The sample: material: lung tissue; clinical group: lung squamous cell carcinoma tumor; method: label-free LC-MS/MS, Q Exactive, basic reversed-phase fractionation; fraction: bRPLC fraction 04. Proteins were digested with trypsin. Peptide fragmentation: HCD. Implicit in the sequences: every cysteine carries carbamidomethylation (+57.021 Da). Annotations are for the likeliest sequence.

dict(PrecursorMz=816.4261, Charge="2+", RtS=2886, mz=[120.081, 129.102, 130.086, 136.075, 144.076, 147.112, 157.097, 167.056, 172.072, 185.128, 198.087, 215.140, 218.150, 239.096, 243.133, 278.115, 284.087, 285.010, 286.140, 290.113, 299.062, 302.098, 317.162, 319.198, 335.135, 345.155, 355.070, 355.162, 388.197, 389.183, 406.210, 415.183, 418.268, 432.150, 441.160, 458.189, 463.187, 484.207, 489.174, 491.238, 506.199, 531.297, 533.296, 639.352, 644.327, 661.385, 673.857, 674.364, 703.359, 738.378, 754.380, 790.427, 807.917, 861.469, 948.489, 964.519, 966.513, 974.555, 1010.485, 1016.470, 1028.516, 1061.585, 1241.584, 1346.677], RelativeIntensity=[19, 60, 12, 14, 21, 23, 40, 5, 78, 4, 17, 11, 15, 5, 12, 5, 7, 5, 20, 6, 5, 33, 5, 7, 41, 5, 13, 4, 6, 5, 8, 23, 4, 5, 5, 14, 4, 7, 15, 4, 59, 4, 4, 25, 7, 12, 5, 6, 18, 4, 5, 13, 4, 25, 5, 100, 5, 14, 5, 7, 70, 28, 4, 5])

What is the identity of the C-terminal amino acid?
K = lysine.

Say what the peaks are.
147.112	y1 +K
218.150	y2 +A
319.198	y3 +T
418.268	y4 +V
533.296	y5 +D
661.385	y6 +K
790.427	y7 +E
861.469	y8 +A
974.555	y9 +L
1061.585	y10 +S
531.297	y10 2+
673.857	y13 2+ +GDL
738.378	y14 2+ +E
157.097	b1 +[Carbamyl]-L
286.140	b2 +E
458.189	b4 +GD
130.086	y1-NH3
129.102	a1
807.917	p-NH3 2+
284.087	int. EGD-H2O
302.098	int. EGD
415.183	int. EGDL
674.364	y13 2+ M+1

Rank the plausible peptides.
1. [Carbamyl]-LEGDLSLAEKDVTAK, probability 99%

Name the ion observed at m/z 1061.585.
The annotation at m/z 1061.585 is y10, which stands for the last 10 residues (SLAEKDVTAK), charge 1+.

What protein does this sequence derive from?
Protein AHNAK2 (AHNAK2, Q8IVF2), residues 3455 to 3469.

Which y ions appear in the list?
y1, y2, y3, y4, y5, y6, y7, y8, y9, y10, y13 and y14.